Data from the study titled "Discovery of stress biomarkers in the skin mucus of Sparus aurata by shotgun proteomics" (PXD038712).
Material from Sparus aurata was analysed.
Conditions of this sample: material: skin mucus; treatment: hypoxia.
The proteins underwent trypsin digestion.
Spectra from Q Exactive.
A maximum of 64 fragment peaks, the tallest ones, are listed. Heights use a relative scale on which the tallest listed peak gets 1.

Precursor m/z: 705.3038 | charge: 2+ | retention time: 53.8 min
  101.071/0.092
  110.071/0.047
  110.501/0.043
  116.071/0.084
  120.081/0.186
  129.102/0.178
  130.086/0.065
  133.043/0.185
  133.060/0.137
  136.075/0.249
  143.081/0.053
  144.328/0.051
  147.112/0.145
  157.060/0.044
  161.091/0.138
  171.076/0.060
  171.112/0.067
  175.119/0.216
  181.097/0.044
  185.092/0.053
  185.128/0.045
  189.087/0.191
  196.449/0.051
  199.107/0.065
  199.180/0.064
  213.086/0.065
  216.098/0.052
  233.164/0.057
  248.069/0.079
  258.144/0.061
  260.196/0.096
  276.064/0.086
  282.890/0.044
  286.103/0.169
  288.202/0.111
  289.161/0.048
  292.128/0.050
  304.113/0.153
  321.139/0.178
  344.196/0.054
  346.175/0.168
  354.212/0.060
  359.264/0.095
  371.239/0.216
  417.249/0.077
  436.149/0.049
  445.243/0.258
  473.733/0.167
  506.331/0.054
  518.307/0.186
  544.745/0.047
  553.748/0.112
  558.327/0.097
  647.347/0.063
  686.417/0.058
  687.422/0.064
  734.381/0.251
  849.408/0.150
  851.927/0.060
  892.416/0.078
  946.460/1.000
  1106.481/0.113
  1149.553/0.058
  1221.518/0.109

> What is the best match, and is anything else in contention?
TSDC(cam)PDSEFPVR
Confidence in the match: 99%
Lower-ranked matches: none

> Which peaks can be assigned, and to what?
120.08 → imm F
133.04 → imm C(cam)
161.09 → a2
171.08 → b2-H2O
175.12 → y1
185.09 → internal PD-CO
189.09 → b2
213.09 → internal PD
248.07 → internal DC(cam)-CO
276.06 → internal DC(cam)
286.10 → b3-H2O
304.11 → b3
344.20 → internal FPV
354.21 → y3-NH3
371.24 → y3
473.73 → y8(2+)
518.31 → y4
544.75 → y9-H2O(2+)
553.75 → y9(2+)
647.35 → y5
734.38 → y6
849.41 → y7
946.46 → y8
1106.48 → y9
1221.52 → y10

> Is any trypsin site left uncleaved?
No, none.

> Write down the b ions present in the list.
b2 and b3.

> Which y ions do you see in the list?
y1, y3, y4, y5, y6, y7, y8, y9 and y10.

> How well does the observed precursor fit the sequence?
Computed m/z 705.3037, giving +0.1 ppm error.